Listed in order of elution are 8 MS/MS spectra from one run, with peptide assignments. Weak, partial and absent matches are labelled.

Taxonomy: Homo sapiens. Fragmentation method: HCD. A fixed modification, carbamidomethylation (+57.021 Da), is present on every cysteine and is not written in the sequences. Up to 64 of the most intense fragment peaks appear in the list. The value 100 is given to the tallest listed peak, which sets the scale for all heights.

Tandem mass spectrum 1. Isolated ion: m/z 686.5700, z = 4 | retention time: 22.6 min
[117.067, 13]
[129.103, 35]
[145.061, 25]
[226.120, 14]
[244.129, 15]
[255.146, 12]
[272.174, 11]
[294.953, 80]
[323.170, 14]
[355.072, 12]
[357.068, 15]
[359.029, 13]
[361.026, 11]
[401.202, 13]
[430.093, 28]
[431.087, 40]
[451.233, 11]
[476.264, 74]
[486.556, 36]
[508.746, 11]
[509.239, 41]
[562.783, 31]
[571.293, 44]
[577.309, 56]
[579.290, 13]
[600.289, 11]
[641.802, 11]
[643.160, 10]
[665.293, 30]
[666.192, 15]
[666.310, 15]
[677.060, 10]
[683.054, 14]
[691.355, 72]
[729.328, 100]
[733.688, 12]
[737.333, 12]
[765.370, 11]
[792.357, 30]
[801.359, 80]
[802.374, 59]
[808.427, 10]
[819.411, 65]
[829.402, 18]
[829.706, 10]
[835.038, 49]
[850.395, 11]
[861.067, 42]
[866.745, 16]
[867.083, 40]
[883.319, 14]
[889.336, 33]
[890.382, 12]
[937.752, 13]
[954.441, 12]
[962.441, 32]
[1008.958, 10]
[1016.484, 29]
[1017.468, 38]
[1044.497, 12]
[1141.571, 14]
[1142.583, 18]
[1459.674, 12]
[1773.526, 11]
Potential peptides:
- GSPDQSHQVTGNHQQPPQQNTGFPR picked at isotope +1 | probable
Modified residues: none; Calculated mass: 2741.2655 Da
Peak assignments: 117.067 (a2) | 145.061 (b2) | 226.120 (internal-QP) | 255.146 (y2-NH3) | 272.174 (y2) | 323.170 (internal-QPP) | 401.202 (y7-H2O^2) | 451.233 (internal-QQPP) | 476.264 (y4) | 562.783 (y10-NH3^2) | 571.293 (y10^2) | 577.309 (y5) | 691.355 (y6) | 737.333 (b14^2) | 792.357 (b15-H2O^2) | 801.359 (b15^2) | 802.374 (y7-NH3) | 819.411 (y7) | 866.745 (y23^3) | 867.083 (y23^3 M+1) | 962.441 (b18^2) | 1017.468 (b19-H2O^2) | 1141.571 (y10) | 1142.583 (y10 M+1)

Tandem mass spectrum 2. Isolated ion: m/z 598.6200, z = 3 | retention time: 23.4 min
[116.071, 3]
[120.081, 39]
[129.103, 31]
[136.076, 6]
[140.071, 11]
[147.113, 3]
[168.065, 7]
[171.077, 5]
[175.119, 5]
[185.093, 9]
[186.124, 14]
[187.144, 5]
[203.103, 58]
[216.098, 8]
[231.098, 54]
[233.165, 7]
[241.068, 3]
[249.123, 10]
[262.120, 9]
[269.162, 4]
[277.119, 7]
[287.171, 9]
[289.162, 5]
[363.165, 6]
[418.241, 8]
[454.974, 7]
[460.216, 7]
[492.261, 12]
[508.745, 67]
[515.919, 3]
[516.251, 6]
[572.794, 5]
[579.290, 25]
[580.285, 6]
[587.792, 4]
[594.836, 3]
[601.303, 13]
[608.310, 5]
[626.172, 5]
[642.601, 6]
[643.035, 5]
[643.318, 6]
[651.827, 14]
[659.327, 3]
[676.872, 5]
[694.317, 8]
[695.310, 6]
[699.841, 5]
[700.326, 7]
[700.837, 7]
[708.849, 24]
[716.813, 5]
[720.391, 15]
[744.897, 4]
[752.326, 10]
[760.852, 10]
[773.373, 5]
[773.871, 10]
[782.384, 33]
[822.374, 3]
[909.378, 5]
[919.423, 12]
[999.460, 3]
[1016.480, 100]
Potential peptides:
- TEFNTGKPPQDSPYGR | confident
Modified residues: none; Calculated mass: 1792.8380 Da
Peak assignments: 120.081 (imm. F) | 136.076 (imm. Y) | 175.119 (y1) | 185.093 (internal-SP) | 186.124 (internal-GK) | 203.103 (a2) | 216.098 (internal-NT) | 231.098 (b2) | 249.123 (internal-EF-CO) | 262.120 (internal-FN) | 269.162 (internal-TGK-H2O) | 277.119 (internal-EF) | 287.171 (internal-TGK) | 363.165 (internal-FNT) | 460.216 (y8^2) | 492.261 (y4) | 508.745 (y9^2) | 572.794 (y10^2) | 579.290 (y5) | 601.303 (y11^2) | 643.318 (y12-NH3^2) | 651.827 (y12^2) | 694.317 (y6) | 699.841 (y13-H2O^2) | 700.326 (b13^2) | 708.849 (y13^2) | 773.373 (y14-H2O^2) | 773.871 (y14-NH3^2) | 782.384 (y14^2) | 822.374 (y7) | 919.423 (y8) | 999.460 (y9-NH3) | 1016.480 (y9)

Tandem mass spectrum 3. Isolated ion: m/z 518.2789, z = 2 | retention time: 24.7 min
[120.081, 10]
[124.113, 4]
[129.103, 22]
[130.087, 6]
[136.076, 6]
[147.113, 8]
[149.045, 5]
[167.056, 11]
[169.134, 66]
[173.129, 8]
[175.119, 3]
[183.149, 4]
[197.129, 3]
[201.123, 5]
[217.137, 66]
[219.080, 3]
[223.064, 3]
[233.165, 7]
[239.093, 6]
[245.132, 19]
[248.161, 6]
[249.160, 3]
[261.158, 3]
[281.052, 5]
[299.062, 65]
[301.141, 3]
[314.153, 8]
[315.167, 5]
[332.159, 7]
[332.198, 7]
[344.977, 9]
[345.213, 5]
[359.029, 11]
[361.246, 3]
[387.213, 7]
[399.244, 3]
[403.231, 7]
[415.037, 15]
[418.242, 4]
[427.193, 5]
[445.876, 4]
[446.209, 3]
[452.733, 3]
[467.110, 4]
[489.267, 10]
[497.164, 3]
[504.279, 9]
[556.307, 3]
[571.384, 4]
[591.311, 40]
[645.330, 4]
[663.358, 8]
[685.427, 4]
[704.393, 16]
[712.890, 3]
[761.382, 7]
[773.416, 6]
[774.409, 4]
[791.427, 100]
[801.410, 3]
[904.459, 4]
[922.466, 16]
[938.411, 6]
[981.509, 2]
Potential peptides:
- LMSLSTANAK | confident
Modified residues: none; Calculated mass: 1034.5430 Da
Peak assignments: 129.103 (y1-H2O) | 130.087 (y1-NH3) | 147.113 (y1) | 201.123 (y2-NH3) | 217.137 (a2) | 219.080 (internal-MS) | 245.132 (b2) | 314.153 (b3-H2O) | 315.167 (y3-NH3) | 387.213 (y8-H2O^2) | 403.231 (y4) | 452.733 (y9-H2O^2) | 504.279 (y5) | 591.311 (y6) | 704.393 (y7) | 773.416 (y8-H2O) | 791.427 (y8) | 904.459 (y9-H2O) | 922.466 (y9)

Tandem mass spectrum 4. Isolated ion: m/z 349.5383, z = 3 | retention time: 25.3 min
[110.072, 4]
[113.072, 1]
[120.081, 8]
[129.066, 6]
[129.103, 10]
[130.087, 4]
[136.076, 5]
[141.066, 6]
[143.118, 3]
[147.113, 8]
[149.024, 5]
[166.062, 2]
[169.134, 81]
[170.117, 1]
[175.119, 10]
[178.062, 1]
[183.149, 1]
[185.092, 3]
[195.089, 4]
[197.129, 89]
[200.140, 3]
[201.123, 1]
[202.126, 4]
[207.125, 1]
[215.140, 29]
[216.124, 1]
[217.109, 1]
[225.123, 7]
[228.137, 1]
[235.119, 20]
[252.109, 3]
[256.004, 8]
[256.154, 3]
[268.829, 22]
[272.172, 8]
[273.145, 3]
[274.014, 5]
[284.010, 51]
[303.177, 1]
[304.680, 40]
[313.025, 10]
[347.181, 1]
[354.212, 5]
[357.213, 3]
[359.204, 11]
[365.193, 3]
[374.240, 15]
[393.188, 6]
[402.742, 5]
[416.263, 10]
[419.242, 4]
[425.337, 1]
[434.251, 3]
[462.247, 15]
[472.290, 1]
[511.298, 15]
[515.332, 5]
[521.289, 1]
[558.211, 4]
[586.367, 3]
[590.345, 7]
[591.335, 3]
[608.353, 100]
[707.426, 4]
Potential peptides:
- ELPVPHNIK | confident
Modified residues: none; Calculated mass: 1045.5920 Da
Peak assignments: 110.072 (imm. H) | 129.103 (y1-H2O) | 130.087 (y1-NH3) | 147.113 (y1) | 215.140 (a2) | 225.123 (b2-H2O) | 256.154 (y4^2) | 268.829 (y7^3) | 304.680 (y5^2) | 354.212 (y6^2) | 357.213 (y3-NH3) | 365.193 (internal-HNI) | 374.240 (y3) | 402.742 (y7^2) | 462.247 (internal-PHNI) | 511.298 (y4) | 608.353 (y5) | 707.426 (y6)

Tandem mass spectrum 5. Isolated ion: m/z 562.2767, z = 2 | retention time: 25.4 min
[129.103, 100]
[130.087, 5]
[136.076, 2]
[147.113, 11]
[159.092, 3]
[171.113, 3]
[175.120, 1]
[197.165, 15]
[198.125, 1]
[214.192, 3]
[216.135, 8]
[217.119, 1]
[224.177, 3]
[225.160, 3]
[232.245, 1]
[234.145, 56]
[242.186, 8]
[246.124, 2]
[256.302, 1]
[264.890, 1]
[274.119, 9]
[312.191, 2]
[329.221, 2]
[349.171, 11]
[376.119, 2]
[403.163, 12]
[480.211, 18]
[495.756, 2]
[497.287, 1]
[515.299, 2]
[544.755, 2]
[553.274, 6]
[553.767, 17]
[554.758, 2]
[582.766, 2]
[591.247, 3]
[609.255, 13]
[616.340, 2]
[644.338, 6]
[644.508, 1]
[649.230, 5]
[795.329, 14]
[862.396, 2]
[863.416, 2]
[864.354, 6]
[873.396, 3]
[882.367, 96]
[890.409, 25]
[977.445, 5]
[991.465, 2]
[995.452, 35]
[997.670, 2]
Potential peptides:
- KISWEMDSK | confident
Modified residues: none; Calculated mass: 1122.5379 Da
Peak assignments: 129.103 (y1-H2O) | 130.087 (y1-NH3) | 147.113 (y1) | 159.092 (imm. W) | 214.192 (a2) | 216.135 (y2-H2O) | 217.119 (y2-NH3) | 224.177 (b2-H2O) | 225.160 (b2-NH3) | 234.145 (y2) | 242.186 (b2) | 246.124 (internal-SW-CO) | 274.119 (internal-SW) | 312.191 (b3-NH3) | 329.221 (b3) | 349.171 (y3) | 376.119 (internal-EMD) | 403.163 (internal-SWE) | 480.211 (y4) | 497.287 (b4-H2O) | 515.299 (b4) | 553.274 (p-H2O^2) | 553.767 (p-NH3^2) | 591.247 (y5-H2O) | 609.255 (y5) | 644.338 (b5) | 795.329 (y6) | 864.354 (y7-H2O) | 882.367 (y7) | 890.409 (b7) | 977.445 (b8) | 995.452 (y8)

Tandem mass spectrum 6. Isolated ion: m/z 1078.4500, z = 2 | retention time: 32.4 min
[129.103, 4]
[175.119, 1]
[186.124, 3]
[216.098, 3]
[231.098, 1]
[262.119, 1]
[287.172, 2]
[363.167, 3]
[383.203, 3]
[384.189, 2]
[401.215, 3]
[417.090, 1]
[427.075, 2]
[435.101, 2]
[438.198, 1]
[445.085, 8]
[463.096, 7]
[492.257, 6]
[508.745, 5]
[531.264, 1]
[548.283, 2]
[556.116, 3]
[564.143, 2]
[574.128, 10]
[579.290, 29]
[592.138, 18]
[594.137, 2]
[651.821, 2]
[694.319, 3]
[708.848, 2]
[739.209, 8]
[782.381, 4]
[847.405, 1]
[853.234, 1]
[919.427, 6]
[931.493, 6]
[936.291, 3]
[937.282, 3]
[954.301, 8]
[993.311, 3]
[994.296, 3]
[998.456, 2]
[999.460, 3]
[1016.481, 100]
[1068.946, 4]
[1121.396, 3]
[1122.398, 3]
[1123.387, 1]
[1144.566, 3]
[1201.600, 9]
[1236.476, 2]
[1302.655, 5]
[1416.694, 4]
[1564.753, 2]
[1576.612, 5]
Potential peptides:
- SCNTEFN[+0.9840]TGQPPQDSPYGR | unlikely
- SCN[+0.9840]TEFNTGQPPQDSPYGR | unlikely
- SCNTEFNTGQ[+0.9840]PPQDSPYGR | unlikely
Peak assignments (best match): 175.119 (y1) | 216.098 (internal-NT) | 231.098 (internal-TE) | 384.189 (internal-TGQP) | 438.198 (internal-PPQD) | 492.257 (y4) | 508.745 (y9^2) | 579.290 (y5) | 694.319 (y6) | 919.427 (y8) | 999.460 (y9-NH3) | 1016.481 (y9)

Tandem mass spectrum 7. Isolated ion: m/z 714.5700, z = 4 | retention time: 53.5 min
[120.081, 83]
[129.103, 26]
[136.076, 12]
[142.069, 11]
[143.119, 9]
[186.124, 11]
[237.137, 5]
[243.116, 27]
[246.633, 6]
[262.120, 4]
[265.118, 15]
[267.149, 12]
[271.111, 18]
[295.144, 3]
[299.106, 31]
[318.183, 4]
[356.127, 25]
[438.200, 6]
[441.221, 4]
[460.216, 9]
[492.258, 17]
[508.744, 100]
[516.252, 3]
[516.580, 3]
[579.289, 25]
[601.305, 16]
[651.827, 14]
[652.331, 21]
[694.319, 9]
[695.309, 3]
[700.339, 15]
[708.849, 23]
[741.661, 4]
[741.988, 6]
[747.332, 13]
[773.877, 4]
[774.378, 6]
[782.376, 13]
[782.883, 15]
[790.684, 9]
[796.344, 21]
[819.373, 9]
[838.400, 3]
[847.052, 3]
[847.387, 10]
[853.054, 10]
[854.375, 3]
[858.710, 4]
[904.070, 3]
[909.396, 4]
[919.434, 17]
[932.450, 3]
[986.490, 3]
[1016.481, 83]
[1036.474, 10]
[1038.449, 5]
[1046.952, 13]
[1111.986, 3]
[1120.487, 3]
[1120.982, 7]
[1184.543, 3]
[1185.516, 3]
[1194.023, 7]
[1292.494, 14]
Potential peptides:
- LHGVFFSCNTEFNTGQPPQDSPYGR | probable
Modified residues: only the fixed ones; Calculated mass: 2854.2769 Da
Peak assignments: 120.081 (imm. F) | 136.076 (imm. Y) | 246.633 (y4^2) | 262.120 (internal-FN) | 267.149 (internal-FF-CO) | 295.144 (internal-FF) | 438.200 (internal-PPQD) | 460.216 (y8^2) | 492.258 (y4) | 508.744 (y9^2) | 579.289 (y5) | 694.319 (y6) | 782.376 (y14^2) | 782.883 (y14^2 M+1) | 847.387 (b15-H2O^2) | 919.434 (y8) | 1016.481 (y9) | 1184.543 (y11-NH3)

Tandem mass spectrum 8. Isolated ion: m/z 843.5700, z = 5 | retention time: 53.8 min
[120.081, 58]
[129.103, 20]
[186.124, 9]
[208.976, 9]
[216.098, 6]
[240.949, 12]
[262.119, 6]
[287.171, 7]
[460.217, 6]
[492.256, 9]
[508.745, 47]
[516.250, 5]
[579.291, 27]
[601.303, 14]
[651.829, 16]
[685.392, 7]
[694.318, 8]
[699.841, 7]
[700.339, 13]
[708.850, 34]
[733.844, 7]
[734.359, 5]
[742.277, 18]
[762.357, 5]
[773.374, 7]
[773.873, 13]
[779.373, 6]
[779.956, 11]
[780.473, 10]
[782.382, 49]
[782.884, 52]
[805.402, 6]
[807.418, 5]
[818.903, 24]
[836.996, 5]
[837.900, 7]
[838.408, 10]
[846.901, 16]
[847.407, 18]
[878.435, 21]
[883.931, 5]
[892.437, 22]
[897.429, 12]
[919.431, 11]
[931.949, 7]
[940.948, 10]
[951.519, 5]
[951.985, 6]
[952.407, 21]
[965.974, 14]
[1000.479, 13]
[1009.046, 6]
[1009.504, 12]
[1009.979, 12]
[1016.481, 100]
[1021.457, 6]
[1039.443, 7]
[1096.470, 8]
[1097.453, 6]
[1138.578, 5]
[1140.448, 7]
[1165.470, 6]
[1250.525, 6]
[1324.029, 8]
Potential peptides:
- KDNSGSHGSPTSGM[+15.9949]LHGVFFSCNTEFNTGQPPQDSPYGR | possible
Peak assignments: 120.081 (imm. F) | 460.217 (y8^2) | 492.256 (y4) | 508.745 (y9^2) | 579.291 (y5) | 694.318 (y6) | 919.431 (y8) | 1016.481 (y9) | 1021.457 (b20-H2O^2)